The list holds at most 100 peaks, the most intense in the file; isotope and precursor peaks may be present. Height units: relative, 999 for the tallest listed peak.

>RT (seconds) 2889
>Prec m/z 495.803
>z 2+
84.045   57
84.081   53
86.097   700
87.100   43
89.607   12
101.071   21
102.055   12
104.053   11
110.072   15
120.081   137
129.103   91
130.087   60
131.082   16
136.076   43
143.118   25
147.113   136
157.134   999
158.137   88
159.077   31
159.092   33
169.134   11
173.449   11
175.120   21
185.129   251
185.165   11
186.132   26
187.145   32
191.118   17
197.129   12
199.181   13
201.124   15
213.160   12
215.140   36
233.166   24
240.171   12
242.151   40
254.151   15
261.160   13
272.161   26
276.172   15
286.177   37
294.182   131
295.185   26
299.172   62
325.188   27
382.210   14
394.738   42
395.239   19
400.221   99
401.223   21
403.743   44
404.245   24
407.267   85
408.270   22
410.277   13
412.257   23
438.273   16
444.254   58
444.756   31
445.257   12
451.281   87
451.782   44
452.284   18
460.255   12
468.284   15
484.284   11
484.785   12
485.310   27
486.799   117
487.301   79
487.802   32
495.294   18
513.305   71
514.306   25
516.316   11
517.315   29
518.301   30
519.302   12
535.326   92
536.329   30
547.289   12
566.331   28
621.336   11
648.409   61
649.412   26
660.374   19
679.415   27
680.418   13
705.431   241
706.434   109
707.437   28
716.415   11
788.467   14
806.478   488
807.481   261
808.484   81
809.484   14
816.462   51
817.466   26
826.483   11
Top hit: SALAIQLFK
Confidence: 99%
Competing matches: n/a
Modified residues: none
Theoretical neutral mass: 989.5910 Da
Matched intensity: 36%
Cleavages seen: 7 of 8
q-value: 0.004
Residues whose order the peaks leave open: S1-A2
Annotation:
  147.113 y1
  294.182 y2
  407.267 y3
  535.326 y4
  648.409 y5
  159.077 b2
  272.161 b3
  129.103 y1-H2O
  130.087 y1-NH3
  276.172 y2-H2O
  517.315 y4-H2O
  518.301 y4-NH3
  254.151 b3-H2O
  325.188 b4-H2O
  438.273 b5-H2O
  566.331 b6-H2O
  679.415 b7-H2O
  826.483 b8-H2O
  131.082 a2
  486.799 p-H2O^2
  84.045 immonium Q-NH3
  84.081 immonium K-NH3
  86.097 immonium L/I
  101.071 immonium Q
  120.081 immonium F
  87.100 immonium L/I M+1
  295.185 y2 M+1
  408.270 y3 M+1
  487.301 p-H2O^2 M+1
  487.802 p-H2O^2 M+2
  519.302 y4-NH3 M+1
  536.329 y4 M+1
  649.412 y5 M+1
  680.418 b7-H2O M+1

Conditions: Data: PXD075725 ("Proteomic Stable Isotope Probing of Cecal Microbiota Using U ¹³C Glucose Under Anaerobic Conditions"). Proteolysis was carried out with trypsin. Spectra were acquired by HCD fragmentation; the instrument was Orbitrap Fusion Lumos.